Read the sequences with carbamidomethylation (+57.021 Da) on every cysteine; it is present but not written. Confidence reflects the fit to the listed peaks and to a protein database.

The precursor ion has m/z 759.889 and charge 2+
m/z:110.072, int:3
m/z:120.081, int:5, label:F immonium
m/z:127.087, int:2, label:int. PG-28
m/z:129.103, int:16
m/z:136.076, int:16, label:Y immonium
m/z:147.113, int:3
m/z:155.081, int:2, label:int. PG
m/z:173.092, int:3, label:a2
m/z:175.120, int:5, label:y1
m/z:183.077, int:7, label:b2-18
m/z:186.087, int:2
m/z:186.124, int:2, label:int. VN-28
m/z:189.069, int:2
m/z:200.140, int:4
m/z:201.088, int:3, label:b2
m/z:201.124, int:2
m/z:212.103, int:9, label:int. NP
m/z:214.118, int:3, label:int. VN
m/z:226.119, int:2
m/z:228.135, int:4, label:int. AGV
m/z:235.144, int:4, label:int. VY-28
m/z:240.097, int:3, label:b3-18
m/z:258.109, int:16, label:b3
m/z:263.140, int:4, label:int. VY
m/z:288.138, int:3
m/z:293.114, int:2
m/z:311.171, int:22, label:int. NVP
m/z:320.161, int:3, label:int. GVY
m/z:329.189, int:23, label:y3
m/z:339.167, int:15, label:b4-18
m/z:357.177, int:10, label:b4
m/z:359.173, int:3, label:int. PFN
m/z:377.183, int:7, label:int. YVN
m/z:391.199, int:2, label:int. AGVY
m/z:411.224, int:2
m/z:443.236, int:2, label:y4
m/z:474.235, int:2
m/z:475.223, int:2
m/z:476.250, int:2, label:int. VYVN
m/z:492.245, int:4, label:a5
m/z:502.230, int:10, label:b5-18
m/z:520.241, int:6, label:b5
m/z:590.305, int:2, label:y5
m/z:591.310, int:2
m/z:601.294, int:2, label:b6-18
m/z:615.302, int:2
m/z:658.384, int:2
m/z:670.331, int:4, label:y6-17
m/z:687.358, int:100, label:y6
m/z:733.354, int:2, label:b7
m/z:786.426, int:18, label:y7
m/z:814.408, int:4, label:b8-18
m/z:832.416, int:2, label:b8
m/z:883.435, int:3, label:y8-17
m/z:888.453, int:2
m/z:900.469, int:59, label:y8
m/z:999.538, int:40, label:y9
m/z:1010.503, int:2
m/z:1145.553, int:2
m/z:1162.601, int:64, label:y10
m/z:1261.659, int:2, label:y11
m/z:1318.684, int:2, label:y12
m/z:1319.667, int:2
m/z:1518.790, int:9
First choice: EAGVYVNVPFNPGR (0.99)
Modifications: none | Elemental formula: C69H103N19O20 | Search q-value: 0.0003 | Source protein: Catalase-peroxidase (katG, A0A7H8UBD6) | Residues: 543-556 | Species: Enterobacter cloacae | Precursor neutral mass: 1517.763 Da | Order not shown by the fragments: E1-A2, P12-G13

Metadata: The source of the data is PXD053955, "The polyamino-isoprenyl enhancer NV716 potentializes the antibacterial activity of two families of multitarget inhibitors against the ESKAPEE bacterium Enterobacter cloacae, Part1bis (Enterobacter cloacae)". The sample is from Enterobacter cloacae. Cleavage enzyme: trypsin. Instrument | Q Exactive Plus. Multiply charged fragments may be listed at their singly charged m/z, since the data were charge-deconvoluted.